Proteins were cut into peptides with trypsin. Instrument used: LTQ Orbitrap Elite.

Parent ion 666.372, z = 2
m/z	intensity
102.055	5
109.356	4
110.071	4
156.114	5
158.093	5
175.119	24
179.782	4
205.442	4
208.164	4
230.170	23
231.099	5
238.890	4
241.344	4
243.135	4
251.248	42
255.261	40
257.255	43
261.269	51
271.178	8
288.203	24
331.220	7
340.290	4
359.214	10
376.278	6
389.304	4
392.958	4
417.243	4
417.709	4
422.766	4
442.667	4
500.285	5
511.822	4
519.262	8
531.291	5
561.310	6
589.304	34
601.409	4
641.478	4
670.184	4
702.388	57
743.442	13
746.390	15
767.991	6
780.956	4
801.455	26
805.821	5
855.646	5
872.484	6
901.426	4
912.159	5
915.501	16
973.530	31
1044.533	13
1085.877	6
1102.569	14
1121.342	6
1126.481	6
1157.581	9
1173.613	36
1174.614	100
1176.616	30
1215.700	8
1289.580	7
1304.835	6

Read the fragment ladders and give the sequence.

The precursor sits at m/z 666.372 with charge 2+, so the neutral mass is 1330.729 Da.

The y series is read from the C-terminus and starts from water plus a proton (19.018):
y1 175.119: +156.101 = R
y2 288.203: +113.084 = L/I
y3 417.243: +129.040 = E
y4 531.291: +114.048 = N
y6 743.442: +212.151 = possibly L/I + V
y7 872.484: +129.042 = E
y8 973.530: +101.046 = T
Last y -> MH+ (whole peptide): 358.21 = E with the terminal +229.16

b series, N-terminal residue first, counted from a proton (1.007):
b1 359.214: +358.207 = E with the terminal +229.16
b3 589.304: +230.090 = possibly E + T, or M + V
b4 702.388: +113.084 = L/I
b5 801.455: +99.067 = V
b6 915.501: +114.046 = N
b7 1044.533: +129.032 = E
Step from the last b ion to MH+ less water: 269.19 = possibly L/I + R

(tmt)-ETELVNELR matches; calculated mass 1330.730 Da. Caveat: nothing in these steps tells L from I.

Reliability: 0.99
Fragment ions: y1 175.119, y2 288.203, y3 417.243, y4 531.291, y6 743.442, y7 872.484, y8 973.530, b1 359.214, b3 589.304, b4 702.388, b5 801.455, b6 915.501, b7 1044.533, y1-NH3 158.093, y2-NH3 271.178, a1 331.220, a3 561.310, immonium E 102.055, cleaved tag 230.170